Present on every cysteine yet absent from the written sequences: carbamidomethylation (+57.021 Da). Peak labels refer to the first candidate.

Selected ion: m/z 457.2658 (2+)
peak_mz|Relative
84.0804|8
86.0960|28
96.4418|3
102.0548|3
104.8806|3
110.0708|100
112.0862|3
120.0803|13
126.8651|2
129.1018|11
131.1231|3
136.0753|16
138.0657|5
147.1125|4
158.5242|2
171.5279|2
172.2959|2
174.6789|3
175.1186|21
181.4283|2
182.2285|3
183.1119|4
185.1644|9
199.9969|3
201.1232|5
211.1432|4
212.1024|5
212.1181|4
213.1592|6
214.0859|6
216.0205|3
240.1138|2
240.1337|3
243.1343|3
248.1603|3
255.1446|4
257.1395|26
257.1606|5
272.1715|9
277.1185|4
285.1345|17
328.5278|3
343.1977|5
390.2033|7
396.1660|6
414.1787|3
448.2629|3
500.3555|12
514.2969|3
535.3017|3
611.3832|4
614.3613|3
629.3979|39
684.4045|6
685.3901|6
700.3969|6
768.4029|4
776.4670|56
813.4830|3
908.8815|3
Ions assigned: 175.1186 y1 +R | 500.3555 y4 +IIV | 629.3979 y5 +E | 776.4670 y6 +F | 285.1345 b2 +HF | 414.1787 b3 +E | 257.1606 y2-NH3 | 611.3832 y5-H2O | 396.1660 b3-H2O | 257.1395 a2 | 448.2629 precursor-H2O 2+ | 185.1644 internal-IV-CO | 213.1592 internal-IV | 243.1343 internal-EI | 277.1185 internal-FE | 390.2033 internal-FEI | 86.0960 imm(L/I) | 102.0548 imm(E) | 110.0708 imm(H) | 112.0862 imm(R-NH3) | 120.0803 imm(F)
Peptide matches:
#1 HFEIIVR [98%]
Modifications: none; Precursor mass error: -1.2 ppm; Matched intensity: 69%; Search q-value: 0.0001; Organism: Prevotella intermedia; Residues whose order the peaks leave open: I4-V6

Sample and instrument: The biological material was derived from Prevotella intermedia ATCC 25611 = DSM 20706. Experimental condition: strain: ATCC 25611; medium: brain-heart infusion and tryptic soy broth with hemin, vitamin K and cysteine; time: 24 h growth. Peptides were produced with trypsin as the protease. The spectra were recorded on Orbitrap Fusion Lumos.